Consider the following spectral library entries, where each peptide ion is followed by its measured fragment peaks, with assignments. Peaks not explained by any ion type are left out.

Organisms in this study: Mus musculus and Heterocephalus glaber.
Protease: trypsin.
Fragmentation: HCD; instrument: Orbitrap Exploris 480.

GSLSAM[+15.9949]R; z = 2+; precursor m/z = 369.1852
(416.226, 100) y_4-CH4SO
(480.224, 85) y_4
(529.310, 31) y_5-CH4SO
(393.191, 22) y_3
(329.194, 17) y_3-CH4SO
(593.307, 15) y_5
(117.066, 11) a_2
(240.135, 10) b_3-H2O
(175.119, 10) y_1
(145.061, 9) b_2
(322.156, 4) y_2
(462.214, 3) y_4-H2O
(297.159, 3) y_5++
(127.051, 2) b_2-H2O
(230.151, 2) a_3
(288.154, 2) y_5-H2O++
(305.128, 2) y_2-NH3
(360.182, 2) precursor-H2O++
(463.199, 1) y_4-NH3
(158.094, 1) y_1-NH3
(345.174, 1) b_4
Assignment confidence: secure, 98%